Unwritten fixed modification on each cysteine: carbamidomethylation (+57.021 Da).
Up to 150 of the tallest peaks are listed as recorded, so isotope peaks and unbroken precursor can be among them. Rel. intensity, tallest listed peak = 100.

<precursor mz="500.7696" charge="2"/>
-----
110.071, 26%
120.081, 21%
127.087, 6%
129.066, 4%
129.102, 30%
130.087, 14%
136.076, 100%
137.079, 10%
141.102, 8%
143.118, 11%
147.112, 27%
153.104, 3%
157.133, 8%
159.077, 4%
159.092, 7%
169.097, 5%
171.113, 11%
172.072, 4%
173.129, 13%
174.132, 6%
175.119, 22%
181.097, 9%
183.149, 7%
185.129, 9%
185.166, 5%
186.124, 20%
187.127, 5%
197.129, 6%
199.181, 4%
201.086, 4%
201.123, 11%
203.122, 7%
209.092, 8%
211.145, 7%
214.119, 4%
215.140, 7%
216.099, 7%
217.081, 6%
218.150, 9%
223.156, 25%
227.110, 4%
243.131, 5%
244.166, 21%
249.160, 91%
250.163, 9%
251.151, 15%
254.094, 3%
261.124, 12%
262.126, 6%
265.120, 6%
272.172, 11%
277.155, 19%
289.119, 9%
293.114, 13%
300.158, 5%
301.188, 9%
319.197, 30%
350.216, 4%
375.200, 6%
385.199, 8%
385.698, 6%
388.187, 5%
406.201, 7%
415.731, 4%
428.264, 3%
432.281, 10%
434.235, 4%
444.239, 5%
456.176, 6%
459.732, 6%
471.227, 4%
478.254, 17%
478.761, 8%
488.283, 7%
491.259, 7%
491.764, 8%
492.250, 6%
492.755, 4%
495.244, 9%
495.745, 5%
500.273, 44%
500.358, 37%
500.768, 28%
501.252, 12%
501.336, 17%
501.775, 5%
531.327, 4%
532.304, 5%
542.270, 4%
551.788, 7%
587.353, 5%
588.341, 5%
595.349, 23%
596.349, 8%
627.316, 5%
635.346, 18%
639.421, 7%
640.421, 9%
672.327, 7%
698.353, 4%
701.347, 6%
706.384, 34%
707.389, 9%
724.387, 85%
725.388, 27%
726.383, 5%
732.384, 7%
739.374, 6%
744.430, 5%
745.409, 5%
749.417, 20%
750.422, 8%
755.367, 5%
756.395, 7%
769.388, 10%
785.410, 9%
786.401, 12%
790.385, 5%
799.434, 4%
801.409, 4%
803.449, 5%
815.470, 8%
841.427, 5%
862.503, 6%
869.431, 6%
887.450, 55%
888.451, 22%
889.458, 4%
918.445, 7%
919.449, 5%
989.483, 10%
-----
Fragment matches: y1 147.112 | y2 218.150 | y3 319.197 | y4 432.281 | y5 595.349 | y6 724.387 | y7 887.450 | b2 277.155 | b3 406.201 | y1-18 129.102 | y1-17 130.087 | y2-17 201.123 | y3-18 301.188 | y6-18 706.384 | y7-18 869.431 | b3-18 388.187 | a2 249.160 | precursor-18^2 491.764 | precursor^2 500.768 | internal-LT-18 197.129 | internal-LT 215.140 | internal-YE-28 265.120 | internal-YE 293.114 | internal-YEY 456.176 | Y immonium 136.076 | Y immonium+i 137.079 | a2+i 250.163 | y5+i 596.349 | y6-18+i 707.389 | y6+i 725.388 | y7+i 888.451 | y7+2i 889.458
Leading candidate: LYEYLTAK (confidence 99%)
Modifications: none
Chemical formula: C48H73N9O14
Calculated mass: 999.5277 Da
Error: -3.0 ppm
Intensity explained: 46%
Cleavages seen: 7 of 7
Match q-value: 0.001
Protein: Leucine-rich PPR motif-containing protein, mitochondrial (Lrpprc, Q6PB66)
Species: Mus musculus
Measured neutral mass: 999.525 Da

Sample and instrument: The sample analysed here came from Mus musculus. The sample: material: primary myoblasts; genotype: floxed control (Tnf flox); time: 2 days differentiation; extract: cytoplasmic protein fraction. Cleaved with trypsin. Run on Orbitrap Exploris 480, fragmented with HCD.